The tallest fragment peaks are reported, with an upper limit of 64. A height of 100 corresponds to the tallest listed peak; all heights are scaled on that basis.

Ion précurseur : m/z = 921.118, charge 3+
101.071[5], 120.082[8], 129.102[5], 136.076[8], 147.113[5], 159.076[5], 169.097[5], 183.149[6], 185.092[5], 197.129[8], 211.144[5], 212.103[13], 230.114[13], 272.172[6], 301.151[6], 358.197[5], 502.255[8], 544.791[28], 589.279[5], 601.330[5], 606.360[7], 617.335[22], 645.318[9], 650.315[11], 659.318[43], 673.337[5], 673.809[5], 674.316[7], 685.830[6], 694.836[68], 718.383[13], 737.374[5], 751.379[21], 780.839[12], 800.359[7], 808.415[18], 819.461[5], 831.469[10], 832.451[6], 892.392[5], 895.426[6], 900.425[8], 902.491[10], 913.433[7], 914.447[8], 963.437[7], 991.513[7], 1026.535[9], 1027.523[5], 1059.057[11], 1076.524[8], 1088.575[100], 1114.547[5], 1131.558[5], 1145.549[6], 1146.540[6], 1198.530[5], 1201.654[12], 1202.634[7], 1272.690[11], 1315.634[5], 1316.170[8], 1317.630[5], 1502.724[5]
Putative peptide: EDGFTHILLSSQTSDNNALTPEIMK (prob. 90%)
Modified residues: none | Molecular formula: C118H189N31O43S | Explained intensity: 16% | Bond coverage: 8 of 24 | Source protein: Chromodomain Y-like protein 2 (CDYL2, A0A8V0XU33) | Species: Gallus gallus | Stretches of unproven order: E1-I7, S10-N17, P21-M24
Labelled peaks:
101.071[5] immonium Q, 120.082[8] immonium F, 129.102[5] y1-H2O, 136.076[8] ?, 147.113[5] y1, 159.076[5] ?, 169.097[5] ?, 183.149[6] ?, 185.092[5] ?, 197.129[8] ?, 211.144[5] ?, 212.103[13] ?, 230.114[13] ?, 272.172[6] ?, 301.151[6] ?, 358.197[5] ?, 502.255[8] ?, 544.791[28] ?, 589.279[5] ?, 601.330[5] ?, 606.360[7] ?, 617.335[22] y5, 645.318[9] ?, 650.315[11] ?, 659.318[43] ?, 673.337[5] ?, 673.809[5] ?, 674.316[7] ?, 685.830[6] ?, 694.836[68] ?, 718.383[13] y6, 737.374[5] ?, 751.379[21] ?, 780.839[12] ?, 800.359[7] b7, 808.415[18] ?, 819.461[5] ?, 831.469[10] y7, 832.451[6] ?, 892.392[5] ?, 895.426[6] b8-H2O, 900.425[8] ?, 902.491[10] y8, 913.433[7] b8, 914.447[8] ?, 963.437[7] ?, 991.513[7] ?, 1026.535[9] b9, 1027.523[5] ?, 1059.057[11] ?, 1076.524[8] ?, 1088.575[100] ?, 1114.547[5] ?, 1131.558[5] ?, 1145.549[6] ?, 1146.540[6] ?, 1198.530[5] ?, 1201.654[12] ?, 1202.634[7] ?, 1272.690[11] ?, 1315.634[5] y12-NH3, 1316.170[8] ?, 1317.630[5] ?, 1502.724[5] ?

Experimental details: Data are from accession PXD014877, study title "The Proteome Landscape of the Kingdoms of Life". Conditions of this sample: organism: Gallus gallus; fraction: high-pH fraction 7. Protein cleavage by trypsin. Which instrument and fragmentation? Q Exactive and HCD.